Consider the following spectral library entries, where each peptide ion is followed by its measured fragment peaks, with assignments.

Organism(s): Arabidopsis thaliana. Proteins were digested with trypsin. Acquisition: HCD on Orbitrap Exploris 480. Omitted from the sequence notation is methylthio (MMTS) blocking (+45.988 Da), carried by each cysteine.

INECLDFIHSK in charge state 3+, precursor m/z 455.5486
ion 120.081: 100 "imm. F"
ion 249.124: 45
ion 634.394: 33
ion 261.158: 33
ion 277.119: 26
ion 763.437: 17
ion 746.385: 17 "y_6"
ion 371.205: 17 "y_3"
ion 374.241: 16
ion 521.310: 16
ion 129.103: 12 "y_1-H2O"
ion 244.094: 9
ion 631.358: 9 "y_5"
ion 216.099: 9
ion 1008.468: 9 "y_8"
ion 233.166: 8
ion 234.146: 7 "y_2"
ion 390.203: 7
ion 859.470: 7 "y_7"
ion 147.113: 7 "y_1"
ion 484.289: 7 "y_4"
ion 228.135: 6 "b_2"
ion 353.194: 6 "y_3-H2O"
ion 225.099: 5
ion 186.092: 5
ion 122.010: 5
ion 244.130: 5
ion 235.094: 5
ion 226.119: 5
ion 183.113: 4
ion 745.427: 4
ion 226.083: 4
ion 199.072: 4
ion 227.298: 4
ion 393.091: 3 "int. NEC"
ion 211.109: 3 "b_2-NH3"
ion 130.087: 3 "y_1-NH3"
ion 251.053: 3
ion 728.377: 3 "y_6-H2O"
ion 398.220: 3 "int. FIH"
ion 185.056: 2
ion 376.064: 2
ion 251.151: 2
ion 489.149: 2 "b_4-NH3"
ion 357.214: 2
ion 133.061: 2
ion 513.247: 2 "int. DFIH"
ion 357.179: 2 "b_3"
ion 200.140: 2 "a_2"
ion 181.062: 2
ion 243.132: 2
ion 348.068: 2
ion 229.119: 2
ion 376.188: 2 "int. LDF"
ion 243.148: 2
ion 279.047: 2
ion 1147.497: 2
ion 375.204: 2
ion 130.066: 2
ion 373.697: 2 "y_6²⁺"
ion 219.150: 2
ion 378.115: 2 "int. CLD"
ion 775.325: 1
ion 171.077: 1
Reliability: 99%

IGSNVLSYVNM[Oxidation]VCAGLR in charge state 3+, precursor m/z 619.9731
ion 565.260: 100 "y_5"
ion 664.328: 47 "y_6"
ion 136.076: 41 "imm. Y"
ion 227.303: 37
ion 861.409: 22 "y_8-CH4SO"
ion 227.287: 22
ion 925.405: 21 "y_8"
ion 471.259: 21 "b_5"
ion 416.262: 18 "y_4"
ion 811.366: 15 "y_7"
ion 171.113: 12 "b_2"
ion 175.120: 11 "y_1"
ion 262.086: 11 "int. NM[Oxidation]"
ion 358.173: 10 "int. GSNV"
ion 120.081: 10
ion 251.104: 9 "int. SY"
ion 747.365: 9 "y_7-CH4SO"
ion 426.236: 9
ion 345.227: 9 "y_3"
ion 223.109: 8 "int. SY-CO"
ion 202.083: 7 "int. SN"
ion 584.341: 7 "b_6"
ion 653.359: 6 "b_7-H2O"
ion 1047.552: 6 "b_10"
ion 443.262: 6 "a_5"
ion 915.498: 6 "b_9-H2O"
ion 834.436: 6 "b_8"
ion 844.388: 6
ion 259.104: 6 "int. GSN"
ion 361.158: 6 "int. VNM[Oxidation]"
ion 816.429: 5 "b_8-H2O"
ion 908.380: 5 "y_8-NH3"
ion 235.145: 5
ion 463.256: 5 "int. VLSY"
ion 346.179: 5
ion 817.410: 5 "b_8-NH3"
ion 327.187: 5
ion 625.282: 5
ion 960.480: 5 "y_9-CH4SO"
ion 703.342: 5
ion 463.210: 5 "y_8²⁺"
ion 181.062: 5
ion 567.112: 4
ion 214.119: 4 "int. NV"
ion 597.790: 4
ion 671.378: 4 "b_7"
ion 623.060: 4
ion 203.566: 4
ion 1193.553: 4
ion 141.102: 4
ion 485.384: 4
ion 142.867: 4
ion 157.607: 3
ion 352.040: 3
Reliability: 99%